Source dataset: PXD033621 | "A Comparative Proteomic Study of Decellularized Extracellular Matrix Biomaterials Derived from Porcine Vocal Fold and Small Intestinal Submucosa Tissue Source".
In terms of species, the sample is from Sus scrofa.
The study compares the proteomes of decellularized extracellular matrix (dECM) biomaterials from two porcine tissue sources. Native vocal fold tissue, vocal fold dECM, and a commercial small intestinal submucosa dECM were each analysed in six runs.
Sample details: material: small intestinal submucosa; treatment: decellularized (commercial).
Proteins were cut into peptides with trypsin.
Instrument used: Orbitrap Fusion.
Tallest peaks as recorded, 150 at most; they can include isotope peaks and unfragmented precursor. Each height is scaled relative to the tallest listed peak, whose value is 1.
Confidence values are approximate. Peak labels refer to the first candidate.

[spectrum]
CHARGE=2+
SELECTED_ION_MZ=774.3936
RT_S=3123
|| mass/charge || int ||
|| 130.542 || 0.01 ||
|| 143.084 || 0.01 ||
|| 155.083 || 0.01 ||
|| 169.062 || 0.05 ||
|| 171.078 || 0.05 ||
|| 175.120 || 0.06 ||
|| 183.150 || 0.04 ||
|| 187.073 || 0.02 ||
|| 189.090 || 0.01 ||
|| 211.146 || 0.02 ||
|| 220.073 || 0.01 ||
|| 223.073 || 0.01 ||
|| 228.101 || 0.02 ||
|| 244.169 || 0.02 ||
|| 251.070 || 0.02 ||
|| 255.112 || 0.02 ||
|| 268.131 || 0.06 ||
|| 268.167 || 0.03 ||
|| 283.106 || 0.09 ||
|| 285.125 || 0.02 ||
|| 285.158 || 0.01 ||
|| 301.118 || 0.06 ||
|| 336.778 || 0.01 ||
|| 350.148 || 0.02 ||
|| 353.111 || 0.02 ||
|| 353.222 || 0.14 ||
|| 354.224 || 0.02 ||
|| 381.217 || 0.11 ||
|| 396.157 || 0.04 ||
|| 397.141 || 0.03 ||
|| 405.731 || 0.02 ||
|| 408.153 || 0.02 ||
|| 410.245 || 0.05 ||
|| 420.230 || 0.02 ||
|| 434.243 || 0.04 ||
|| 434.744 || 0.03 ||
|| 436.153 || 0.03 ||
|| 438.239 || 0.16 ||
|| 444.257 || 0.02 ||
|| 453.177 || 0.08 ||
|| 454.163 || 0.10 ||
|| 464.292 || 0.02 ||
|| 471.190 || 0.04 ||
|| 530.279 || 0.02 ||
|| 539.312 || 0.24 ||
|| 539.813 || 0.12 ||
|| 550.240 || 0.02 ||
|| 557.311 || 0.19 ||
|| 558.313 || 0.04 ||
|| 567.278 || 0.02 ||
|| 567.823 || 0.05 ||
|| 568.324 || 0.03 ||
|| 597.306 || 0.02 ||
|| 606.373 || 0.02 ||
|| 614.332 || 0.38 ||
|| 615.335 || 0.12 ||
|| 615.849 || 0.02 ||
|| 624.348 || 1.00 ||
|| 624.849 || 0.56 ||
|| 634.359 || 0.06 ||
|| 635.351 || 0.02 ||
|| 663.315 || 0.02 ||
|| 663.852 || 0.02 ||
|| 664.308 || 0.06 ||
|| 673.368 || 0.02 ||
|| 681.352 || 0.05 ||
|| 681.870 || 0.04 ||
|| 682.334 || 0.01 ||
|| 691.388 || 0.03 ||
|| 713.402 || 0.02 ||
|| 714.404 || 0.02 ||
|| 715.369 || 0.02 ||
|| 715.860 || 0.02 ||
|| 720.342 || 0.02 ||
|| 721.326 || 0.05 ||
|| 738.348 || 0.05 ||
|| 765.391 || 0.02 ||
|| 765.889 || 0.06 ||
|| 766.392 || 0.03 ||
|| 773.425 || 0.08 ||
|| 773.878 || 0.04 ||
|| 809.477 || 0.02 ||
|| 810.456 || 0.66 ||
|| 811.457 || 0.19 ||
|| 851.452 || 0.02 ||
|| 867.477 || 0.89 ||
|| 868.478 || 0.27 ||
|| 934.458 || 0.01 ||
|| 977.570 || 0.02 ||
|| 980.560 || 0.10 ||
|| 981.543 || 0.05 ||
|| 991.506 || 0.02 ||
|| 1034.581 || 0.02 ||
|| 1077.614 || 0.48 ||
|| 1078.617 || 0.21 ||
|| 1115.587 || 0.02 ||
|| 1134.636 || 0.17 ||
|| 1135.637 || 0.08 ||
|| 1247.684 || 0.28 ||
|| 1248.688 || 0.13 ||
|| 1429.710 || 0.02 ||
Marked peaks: 143.084 internal P[+15.9949]G-CO, 155.083 internal GP, 169.062 b(2)-H2O, 171.078 internal P[+15.9949]G, 175.120 y(1), 183.150 internal PL-CO, 187.073 b(2), 211.146 internal PL, 228.101 internal NP[+15.9949], 268.131 internal P[+15.9949]GP, 268.167 internal GPL, 283.106 b(3)-H2O, 285.125 internal GNP[+15.9949], 301.118 b(3), 381.217 internal P[+15.9949]GPL, 396.157 b(4)-H2O, 397.141 b(4)-NH3, 405.731 y(8)++, 434.243 y(9)++, 434.744 y(9)++ iso1, 438.239 internal P[+15.9949]GPLG, 444.257 y(4), 453.177 b(5)-H2O, 454.163 b(5)-NH3, 464.292 internal PLGPV, 471.190 b(5), 539.312 y(11)++, 539.813 y(11)++ iso1, 557.311 y(5), 558.313 y(5) iso1, 567.823 y(12)++, 568.324 y(12)++ iso1, 597.306 y(6)-NH3, 614.332 y(6), 615.335 y(6) iso1, 624.348 y(13)++, 624.849 y(13)++ iso1, 663.315 b(7)-H2O, 664.308 b(7)-NH3, 713.402 y(7), 714.404 y(7) iso1, 720.342 b(8)-H2O, 721.326 b(8)-NH3, 738.348 b(8), 765.391 parent-H2O++, 765.889 parent-NH3++, 766.392 parent-NH3++ iso1, 810.456 y(8), 811.457 y(8) iso1, 867.477 y(9), 868.478 y(9) iso1, 980.560 y(10), 1077.614 y(11), 1078.617 y(11) iso1, 1134.636 y(12), 1135.637 y(12) iso1, 1247.684 y(13), 1248.688 y(13) iso1
Putative peptide: EGNP[+15.9949]GPLGPVGP[+15.9949]P[+15.9949]GVR [75%]
Measured neutral mass: 1546.773 Da